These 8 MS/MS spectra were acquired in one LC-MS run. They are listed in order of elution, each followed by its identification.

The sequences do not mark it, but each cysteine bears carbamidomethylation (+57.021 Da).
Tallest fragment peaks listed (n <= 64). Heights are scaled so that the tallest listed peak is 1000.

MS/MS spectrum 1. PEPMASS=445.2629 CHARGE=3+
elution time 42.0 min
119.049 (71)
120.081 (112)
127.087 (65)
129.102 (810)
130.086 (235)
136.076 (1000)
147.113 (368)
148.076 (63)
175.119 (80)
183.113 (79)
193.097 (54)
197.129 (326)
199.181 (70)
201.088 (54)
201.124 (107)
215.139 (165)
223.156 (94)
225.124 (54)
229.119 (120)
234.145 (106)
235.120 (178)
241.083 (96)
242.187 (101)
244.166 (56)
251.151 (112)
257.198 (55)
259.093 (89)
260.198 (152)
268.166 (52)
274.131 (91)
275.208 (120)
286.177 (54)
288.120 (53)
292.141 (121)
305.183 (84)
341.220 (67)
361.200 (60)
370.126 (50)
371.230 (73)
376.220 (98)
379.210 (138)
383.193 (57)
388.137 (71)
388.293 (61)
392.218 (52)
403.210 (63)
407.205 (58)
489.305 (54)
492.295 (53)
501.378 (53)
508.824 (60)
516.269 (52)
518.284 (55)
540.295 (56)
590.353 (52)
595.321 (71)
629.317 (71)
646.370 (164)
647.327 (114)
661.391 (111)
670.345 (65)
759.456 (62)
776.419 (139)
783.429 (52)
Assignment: YGPHIQHLLKK
Certainty: 0.99
Modified residues: none | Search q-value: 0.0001 | From protein: Metallo-beta-lactamase domain protein (HMPREF0397_1186, D5RDA1) | Location: 206-216
Peak annotations:
136.076,imm. Y
129.102,y1-H2O
147.113,y1
130.086,y1-NH3
379.210,internal HIQ
292.141,internal GPH
275.208,y2
388.293,y3
508.824,y8^2+
257.198,y2-H2O
193.097,a2
501.378,y4
492.295,internal IQHL
516.269,internal HIQH

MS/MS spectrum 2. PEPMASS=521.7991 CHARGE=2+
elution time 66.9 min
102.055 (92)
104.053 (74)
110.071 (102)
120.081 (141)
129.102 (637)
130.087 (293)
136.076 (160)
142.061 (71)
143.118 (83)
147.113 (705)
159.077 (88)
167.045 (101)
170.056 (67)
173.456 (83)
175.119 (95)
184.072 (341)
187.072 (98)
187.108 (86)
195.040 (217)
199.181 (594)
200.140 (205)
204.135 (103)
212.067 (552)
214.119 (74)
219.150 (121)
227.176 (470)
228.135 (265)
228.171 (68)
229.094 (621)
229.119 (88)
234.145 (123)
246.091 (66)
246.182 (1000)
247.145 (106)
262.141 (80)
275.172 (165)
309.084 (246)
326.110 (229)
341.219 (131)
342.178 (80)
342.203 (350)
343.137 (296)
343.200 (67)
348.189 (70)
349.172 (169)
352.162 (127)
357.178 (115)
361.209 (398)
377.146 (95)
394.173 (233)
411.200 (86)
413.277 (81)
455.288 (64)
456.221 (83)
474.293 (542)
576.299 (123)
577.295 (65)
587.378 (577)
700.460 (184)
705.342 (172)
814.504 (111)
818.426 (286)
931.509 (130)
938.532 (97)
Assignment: NNNIILDVK
Certainty: 0.99
Modified residues: none | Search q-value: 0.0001 | From protein: UDP-2,4-diacetamido-2,4, 6-trideoxy-beta-L-altropyranose hydrolase (HMPREF0397_1944, D5RFF9) | Location: 294-302
Peak annotations:
246.182,y2
147.113,y1
129.102,y1-H2O
229.094,b2
199.181,internal II-CO
587.378,y5
212.067,b2-NH3
474.293,y4
227.176,internal II
361.209,y3
342.203,internal ILD
343.137,b3
130.087,y1-NH3
228.135,internal NI
326.110,b3-NH3
200.140,internal NI-CO
700.460,y6
341.219,internal NII
814.504,y7
229.119,internal LD
456.221,b4
342.178,internal NNI
228.171,y2-H2O
343.200,y3-H2O
455.288,internal IILD

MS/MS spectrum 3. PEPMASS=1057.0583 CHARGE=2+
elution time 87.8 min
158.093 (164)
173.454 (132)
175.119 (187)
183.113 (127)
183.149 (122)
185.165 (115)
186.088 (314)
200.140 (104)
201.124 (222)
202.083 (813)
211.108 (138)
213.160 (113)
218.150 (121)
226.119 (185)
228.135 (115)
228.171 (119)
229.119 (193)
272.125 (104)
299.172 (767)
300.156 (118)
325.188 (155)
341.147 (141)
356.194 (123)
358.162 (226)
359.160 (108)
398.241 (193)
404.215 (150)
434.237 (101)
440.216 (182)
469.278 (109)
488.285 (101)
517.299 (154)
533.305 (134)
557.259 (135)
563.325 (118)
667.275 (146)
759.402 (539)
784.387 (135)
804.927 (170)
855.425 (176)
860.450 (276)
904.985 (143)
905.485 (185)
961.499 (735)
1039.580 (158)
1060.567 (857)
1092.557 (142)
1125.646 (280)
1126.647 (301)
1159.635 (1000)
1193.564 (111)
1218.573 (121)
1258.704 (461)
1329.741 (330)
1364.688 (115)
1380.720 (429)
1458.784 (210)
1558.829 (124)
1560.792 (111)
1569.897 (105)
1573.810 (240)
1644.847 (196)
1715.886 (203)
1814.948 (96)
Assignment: NAIVAADEAVVVTTPEVSATR
Certainty: 0.99
Modified residues: none | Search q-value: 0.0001 | From protein: Septum site-determining protein MinD (minD, D5RC51) | Location: 131-151
Peak annotations:
1159.635,y11
1060.567,y10
299.172,b3
961.499,y9
759.402,y7
1258.704,y12
1329.741,y13
186.088,b2
860.450,y8
1573.810,y15
201.124,internal VT
1458.784,y14
1715.886,y17
1644.847,y16
229.119,internal EV
398.241,b4
175.119,y1
855.425,b9
158.093,a2
211.108,internal EV-H2O
784.387,b8
533.305,y5
183.113,internal VT-H2O
300.156,internal EAV
185.165,internal IV-CO
213.160,internal IV
469.278,b5
434.237,y4
1814.948,y18

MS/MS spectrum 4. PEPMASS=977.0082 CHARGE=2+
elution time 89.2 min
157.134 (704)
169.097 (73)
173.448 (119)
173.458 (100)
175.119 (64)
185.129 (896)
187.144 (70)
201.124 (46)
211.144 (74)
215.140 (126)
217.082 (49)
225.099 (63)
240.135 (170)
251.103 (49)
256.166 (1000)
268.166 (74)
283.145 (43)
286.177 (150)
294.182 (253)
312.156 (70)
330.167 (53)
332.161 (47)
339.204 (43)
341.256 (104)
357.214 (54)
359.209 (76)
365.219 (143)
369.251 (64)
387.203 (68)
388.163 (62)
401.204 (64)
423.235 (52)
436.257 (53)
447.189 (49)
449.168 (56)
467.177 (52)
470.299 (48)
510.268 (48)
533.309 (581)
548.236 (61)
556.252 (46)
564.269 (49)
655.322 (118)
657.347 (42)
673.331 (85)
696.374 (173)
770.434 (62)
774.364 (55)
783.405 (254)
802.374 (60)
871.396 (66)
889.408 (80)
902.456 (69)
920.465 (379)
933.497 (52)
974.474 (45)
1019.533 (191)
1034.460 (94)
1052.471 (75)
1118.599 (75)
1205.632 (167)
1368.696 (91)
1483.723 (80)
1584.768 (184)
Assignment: AIAITDYSVVHSYPAAFK
Certainty: 0.99
Modified residues: none | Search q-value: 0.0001 | From protein: DNA polymerase III PolC-type (polC, D5RFY0) | Location: 367-384
Peak annotations:
256.166,b3
185.129,b2
157.134,a2
533.309,y5
920.465,y8
783.405,y7
294.182,y2
1019.533,y9
1584.768,y14
696.374,y6
240.135,internal PAA
1205.632,y11
286.177,internal AIT
365.219,y3
215.140,internal IT
341.256,a4
1368.696,y12
1483.723,y13
1118.599,y10
268.166,internal AIT-H2O
169.097,internal PA
187.144,internal IT-CO
312.156,internal ITD-H2O
902.456,y8-H2O
387.203,internal PAAF
401.204,internal AITD
369.251,b4
225.099,internal HS
388.163,internal HSY
330.167,internal ITD
436.257,y4
467.177,internal TDYS
423.235,internal SVVH
251.103,internal YS
217.082,internal TD
470.299,b5
510.268,y9^2+
332.161,internal YPA

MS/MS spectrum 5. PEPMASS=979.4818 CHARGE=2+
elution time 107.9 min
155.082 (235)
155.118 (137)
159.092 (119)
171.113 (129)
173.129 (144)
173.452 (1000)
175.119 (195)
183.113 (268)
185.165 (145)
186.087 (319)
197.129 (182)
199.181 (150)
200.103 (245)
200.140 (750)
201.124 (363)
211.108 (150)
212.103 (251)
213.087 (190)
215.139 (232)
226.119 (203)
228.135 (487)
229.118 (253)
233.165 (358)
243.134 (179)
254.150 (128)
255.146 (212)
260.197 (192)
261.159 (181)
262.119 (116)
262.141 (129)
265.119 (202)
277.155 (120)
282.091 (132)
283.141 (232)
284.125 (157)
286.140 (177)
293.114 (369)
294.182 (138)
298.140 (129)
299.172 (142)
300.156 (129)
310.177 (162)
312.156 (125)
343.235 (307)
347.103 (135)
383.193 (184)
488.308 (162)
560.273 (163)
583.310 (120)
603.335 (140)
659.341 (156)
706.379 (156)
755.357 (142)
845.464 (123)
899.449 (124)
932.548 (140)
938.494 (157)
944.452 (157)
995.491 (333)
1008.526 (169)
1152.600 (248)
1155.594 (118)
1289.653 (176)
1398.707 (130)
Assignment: NLSSAENSFYELDLLDK
Certainty: 0.90
Modified residues: none | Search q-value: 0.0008 | From protein: Uncharacterized protein (HMPREF0397_1600, D5REG5) | Location: 197-213
Peak annotations:
200.140,a2
228.135,b2
1008.526,y8
488.308,y4
211.108,b2-NH3
603.335,y5
262.141,y2
298.140,b3-NH3
845.464,y7
1155.594,y9

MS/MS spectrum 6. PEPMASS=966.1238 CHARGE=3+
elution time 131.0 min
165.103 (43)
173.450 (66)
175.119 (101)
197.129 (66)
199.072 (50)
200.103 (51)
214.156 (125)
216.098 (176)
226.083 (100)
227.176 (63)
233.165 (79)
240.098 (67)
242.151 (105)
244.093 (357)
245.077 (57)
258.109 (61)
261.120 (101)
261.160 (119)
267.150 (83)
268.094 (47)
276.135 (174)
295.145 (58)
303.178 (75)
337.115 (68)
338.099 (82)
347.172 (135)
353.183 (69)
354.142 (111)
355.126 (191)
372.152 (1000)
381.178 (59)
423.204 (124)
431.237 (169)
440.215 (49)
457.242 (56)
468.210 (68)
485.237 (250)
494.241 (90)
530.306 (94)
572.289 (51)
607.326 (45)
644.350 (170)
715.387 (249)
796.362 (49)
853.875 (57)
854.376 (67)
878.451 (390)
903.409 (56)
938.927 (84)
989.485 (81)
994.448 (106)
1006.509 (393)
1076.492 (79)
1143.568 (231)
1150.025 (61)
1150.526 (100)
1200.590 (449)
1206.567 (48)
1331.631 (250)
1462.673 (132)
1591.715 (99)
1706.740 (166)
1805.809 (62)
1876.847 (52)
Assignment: NEQILFFQAVDEMMGHQYANVQQR
Certainty: 0.99
Modified residues: none | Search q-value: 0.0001 | From protein: Autotransporter domain-containing protein (HMPREF0397_1414, D5RDX9) | Location: 2034-2057
Peak annotations:
372.152,b3
1200.590,y10
1006.509,y8
878.451,y7
244.093,b2
485.237,b4
1331.631,y11
715.387,y6
1143.568,y9
355.126,b3-NH3
216.098,a2
276.135,internal FQ
644.350,y5
431.237,y3
1706.740,y14
347.172,internal FQA
1462.673,y12
214.156,internal QI-CO
423.204,internal FFQ
261.160,internal LF
354.142,b3-H2O
994.448,y17-NH3^2+
242.151,internal QI
175.119,y1
1150.526,y19^2+ iso1
226.083,b2-H2O
1591.715,y13
530.306,y4
494.241,internal FFQA
938.927,y16^2+
267.150,internal FF-CO
989.485,y8-NH3
233.165,internal LF-CO
1076.492,y18^2+
303.178,y2
468.210,b4-NH3
240.098,internal EQ-H2O
854.376,y14^2+ iso1
227.176,internal IL
1805.809,y15
258.109,internal EQ
1150.025,y19^2+
295.145,internal FF
853.875,y14^2+
245.077,internal DE
903.409,y15^2+
457.242,a4
1876.847,y16
200.103,internal QA
572.289,y9^2+
796.362,y13^2+
1206.567,y20^2+

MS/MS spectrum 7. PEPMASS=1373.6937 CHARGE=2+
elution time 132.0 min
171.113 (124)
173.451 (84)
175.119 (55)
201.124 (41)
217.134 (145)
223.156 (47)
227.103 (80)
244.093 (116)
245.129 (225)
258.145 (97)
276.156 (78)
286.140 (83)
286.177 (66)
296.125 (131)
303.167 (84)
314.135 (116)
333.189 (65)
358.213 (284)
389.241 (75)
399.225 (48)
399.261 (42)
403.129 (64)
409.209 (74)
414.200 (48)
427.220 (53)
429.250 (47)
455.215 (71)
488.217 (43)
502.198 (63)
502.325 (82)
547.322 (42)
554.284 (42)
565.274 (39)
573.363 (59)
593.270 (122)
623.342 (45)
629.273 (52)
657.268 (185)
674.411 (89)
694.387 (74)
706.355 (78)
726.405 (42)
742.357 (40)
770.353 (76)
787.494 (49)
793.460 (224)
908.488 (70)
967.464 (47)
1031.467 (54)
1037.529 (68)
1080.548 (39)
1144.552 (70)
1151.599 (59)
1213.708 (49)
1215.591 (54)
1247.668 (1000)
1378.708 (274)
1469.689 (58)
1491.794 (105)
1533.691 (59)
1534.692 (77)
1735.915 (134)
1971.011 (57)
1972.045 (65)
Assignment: DGM(+15.99)TVHIGGFIACGTPESIITALIEK
Certainty: 0.90
Modified residues: oxidation on M3 | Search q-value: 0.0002 | From protein: 3-oxoacid CoA-transferase, A subunit (ctfA, D5RCS0) | Location: 17-42
Peak annotations:
657.268,b6
593.270,b6-CH4SO
258.145,y2-H2O
674.411,y6
502.325,y4
706.355,b7-CH4SO
276.156,y2
1534.692,b15 iso1
770.353,b7
389.241,y3
1144.552,b11
403.129,b4-H2O
502.198,b5-H2O
573.363,y5
1533.691,b15
1469.689,b15-CH4SO
1215.591,b12
1031.467,b10
629.273,a6
787.494,y7
1213.708,y11
967.464,b10-CH4SO
742.357,a7
1080.548,b11-CH4SO

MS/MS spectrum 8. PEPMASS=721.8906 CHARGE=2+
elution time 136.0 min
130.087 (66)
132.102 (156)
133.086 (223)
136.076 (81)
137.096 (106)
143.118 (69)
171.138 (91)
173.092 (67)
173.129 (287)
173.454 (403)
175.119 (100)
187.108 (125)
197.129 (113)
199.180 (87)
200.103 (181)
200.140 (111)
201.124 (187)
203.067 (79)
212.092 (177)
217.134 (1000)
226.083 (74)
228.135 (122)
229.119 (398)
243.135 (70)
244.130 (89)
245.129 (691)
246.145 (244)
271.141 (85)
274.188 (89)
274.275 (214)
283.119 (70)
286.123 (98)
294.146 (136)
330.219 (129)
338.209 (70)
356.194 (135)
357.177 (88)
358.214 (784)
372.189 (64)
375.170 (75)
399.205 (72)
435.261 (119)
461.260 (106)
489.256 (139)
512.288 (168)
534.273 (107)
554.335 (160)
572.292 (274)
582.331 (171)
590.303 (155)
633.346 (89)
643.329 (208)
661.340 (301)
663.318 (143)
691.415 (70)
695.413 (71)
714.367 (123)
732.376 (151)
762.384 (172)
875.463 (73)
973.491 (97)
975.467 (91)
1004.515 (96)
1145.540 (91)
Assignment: (-17.03)-QIIPFLMTAAQNI
Certainty: 0.90
Modified residues: cyclisation to pyroglutamate on the N-terminus | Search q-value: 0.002 | From protein: inorganic diphosphatase (HMPREF0397_1038, D5RCV3) | Location: 532-544
Peak annotations:
229.119,y2-NH3
246.145,y2
582.331,b5
554.335,a5
132.102,y1
356.194,y3-H2O
228.135,y2-H2O
435.261,b4
197.129,a2
357.177,y3-NH3
695.413,b6
338.209,b3

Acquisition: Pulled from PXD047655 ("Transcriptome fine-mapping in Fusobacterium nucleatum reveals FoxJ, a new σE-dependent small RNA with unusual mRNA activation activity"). The biological source of the sample is Fusobacterium nucleatum subsp. nucleatum ATCC 23726. Gel band excision with in-gel trypsin digestion, or reduction/alkylation, acetone precipitation, Lys-C/trypsin digestion of total protein; nanoLC-MS/MS on Orbitrap Fusion ETD with EASY-nLC 1000; MaxQuant label-free quantification. Cleavage enzyme: trypsin. Instrument: Orbitrap Fusion, HCD.